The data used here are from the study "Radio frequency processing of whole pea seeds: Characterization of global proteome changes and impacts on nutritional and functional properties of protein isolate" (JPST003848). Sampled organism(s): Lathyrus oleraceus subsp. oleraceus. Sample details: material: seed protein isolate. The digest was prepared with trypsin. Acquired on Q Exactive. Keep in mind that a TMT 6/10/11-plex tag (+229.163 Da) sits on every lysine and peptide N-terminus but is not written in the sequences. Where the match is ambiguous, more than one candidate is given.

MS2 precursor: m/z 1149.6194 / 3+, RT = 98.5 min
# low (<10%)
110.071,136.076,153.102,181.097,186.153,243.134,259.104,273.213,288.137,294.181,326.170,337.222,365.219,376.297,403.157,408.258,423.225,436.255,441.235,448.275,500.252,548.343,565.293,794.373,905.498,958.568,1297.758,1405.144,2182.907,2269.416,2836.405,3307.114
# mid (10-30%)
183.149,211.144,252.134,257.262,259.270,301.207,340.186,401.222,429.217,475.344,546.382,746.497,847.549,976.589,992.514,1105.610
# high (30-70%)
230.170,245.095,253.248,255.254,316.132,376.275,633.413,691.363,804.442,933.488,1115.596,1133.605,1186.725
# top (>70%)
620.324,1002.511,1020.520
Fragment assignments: y1 = 376.275, y2 = 475.344, y3 = 546.382, y4 = 633.413, y5 = 746.497, y6 = 847.549, y7 = 976.589, y9 = 1186.725, b1 = 301.207, b2 = 448.275, b4 = 620.324, b5 = 691.363, b6 = 804.442, b7 = 933.488, b8 = 1020.520, b9 = 1133.605, y7-18 = 958.568, y10-17 = 1297.758, b8-18 = 1002.511, b9-18 = 1115.596, a1 = 273.213, a7 = 905.498, a9 = 1105.610, internal IP-28 = 183.149, internal IP = 211.144, internal LE = 243.134, internal PM(+15.99) = 245.095, internal NSG = 259.104, internal PM(+15.99)A = 316.132, internal PIE = 340.186, internal IPM(+15.99)A = 429.217, internal PIET = 441.235, internal PM(+15.99)ALA = 500.252, tag ion = 230.170
Rank 1: AFGDALESIPM(+15.99)ALAENSGLQPIETLSAVK, 0.99
Calculated monoisotopic mass: 3445.8420 Da | Precursor mass error: -1.6 ppm | Intensity explained: 76% | Neutral mass: 3445.836 Da | Order not fixed by the main ion series: G3-D4, P10-Q20, P21-I22